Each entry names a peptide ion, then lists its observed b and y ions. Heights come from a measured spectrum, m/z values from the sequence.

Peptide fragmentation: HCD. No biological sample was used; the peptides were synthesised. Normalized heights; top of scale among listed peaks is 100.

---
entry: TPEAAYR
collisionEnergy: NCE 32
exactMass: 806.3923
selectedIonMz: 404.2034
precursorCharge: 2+
Mz: [175.119,199.108,328.150,338.182,353.680,399.187,409.219,480.257,609.299,706.352]
relInt: [17,39,4,10,78,1,21,88,100,26]
annotation: ["y1","b2","b3","y2","y6^2","b4","y3","y4","y5","y6"]

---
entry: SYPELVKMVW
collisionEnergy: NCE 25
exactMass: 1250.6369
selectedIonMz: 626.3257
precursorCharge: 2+
Mz: [205.097,251.103,304.166,501.278,563.301,582.810,662.369,775.453,904.496,948.486,1001.549,1047.554]
relInt: [10,5,1,100,2,1,3,5,3,2,17,8]
annotation: ["y1","b2","y2","y8^2","y4","y9^2","y5","y6","y7","b8","y8","b9"]

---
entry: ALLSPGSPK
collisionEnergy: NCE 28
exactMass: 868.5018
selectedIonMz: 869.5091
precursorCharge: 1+
Mz: [147.113,185.128,244.166,298.213,331.198,385.245,388.219,482.297,485.272,539.319,572.304,626.351,685.388,723.404]
relInt: [1,4,14,5,5,9,2,1,100,3,30,18,10,1]
annotation: ["y1","b2","y2","b3","y3","b4","y4","b5","y5","b6","y6","b7","y7","b8"]

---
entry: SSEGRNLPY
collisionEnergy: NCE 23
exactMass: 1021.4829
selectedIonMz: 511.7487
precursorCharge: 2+
Mz: [175.071,279.134,372.685,392.218,421.212,424.717,468.233,631.279,719.383,744.363,848.426,935.458]
relInt: [7,94,7,2,19,7,4,4,13,100,16,1]
annotation: ["b2","y2","b7^2","y3","b8^2","y7^2","y8^2","b6","y6","b7","y7","y8"]

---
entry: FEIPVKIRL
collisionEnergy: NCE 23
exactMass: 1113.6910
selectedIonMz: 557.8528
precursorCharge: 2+
Mz: [277.118,288.203,363.255,390.202,401.287,419.797,484.319,492.305,628.450,725.503,838.587]
relInt: [84,2,43,21,3,80,4,4,4,100,9]
annotation: ["b2","y2","y6^2","b3","y3","y7^2","y8^2","b8^2","y5","y6","y7"]

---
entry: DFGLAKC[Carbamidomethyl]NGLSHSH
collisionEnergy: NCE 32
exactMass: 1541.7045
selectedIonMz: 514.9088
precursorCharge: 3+
Mz: [156.077,190.587,234.104,243.109,263.103,290.646,320.124,380.168,433.208,456.193,467.200,482.221,520.241,555.759,580.284,612.301,637.305,640.812,714.346,751.348,911.379,963.435,1110.511]
relInt: [86,1,4,33,32,2,33,12,5,5,31,3,26,41,7,15,14,100,2,8,24,4,2]
annotation: ["y1","y3^2","y4^2","y2","b2","y5^2","b3","y3","b4","y8^2","y4","b9^2","y9^2","y10^2","y5","y11^2","y6","y12^2","y13^2","y7","y8","b9","y10"]

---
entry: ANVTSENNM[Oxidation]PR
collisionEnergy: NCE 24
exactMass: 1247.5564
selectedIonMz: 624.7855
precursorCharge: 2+
Mz: [186.087,272.172,285.156,386.203,419.207,432.187,473.235,482.711,532.245,533.250,589.267,602.278,647.293,716.321,776.336,830.364,863.368,964.415,977.399,1063.484]
relInt: [86,32,53,35,9,4,4,12,40,11,6,6,24,2,25,2,77,100,8,14]
annotation: ["b2","y2","b3","b4","y3","y7^2","b5","y8^2","y9^2","y4","y10^2","b6","y5","b7","y6","b8","y7","y8","b9","y9"]

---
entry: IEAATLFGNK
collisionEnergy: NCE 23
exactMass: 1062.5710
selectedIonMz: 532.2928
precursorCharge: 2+
Mz: [147.113,243.134,261.156,314.171,318.177,385.208,411.229,465.246,475.751,486.256,578.330,599.340,679.377,746.408,750.414,803.430,821.452,950.494]
relInt: [1,99,1,20,7,8,2,10,3,3,7,3,18,2,18,2,100,20]
annotation: ["y1","b2","y2","b3","y3","b4","y8^2","y4","y9^2","b5","y5","b6","y6","b7","y7","b8","y8","y9"]

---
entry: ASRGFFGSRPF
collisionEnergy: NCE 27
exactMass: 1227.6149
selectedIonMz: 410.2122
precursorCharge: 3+
Mz: [253.640,260.137,263.139,282.150,315.178,355.685,372.199,419.240,483.749,506.272,519.267,535.780,563.294,579.296,666.336,710.362,723.357]
relInt: [2,2,12,2,2,4,4,6,3,21,41,2,100,26,4,13,2]
annotation: ["y4^2","b5^2","y2","y5^2","b3","y6^2","b4","y3","b9^2","y4","b5","y9^2","y5","y10^2","b6","y6","b7"]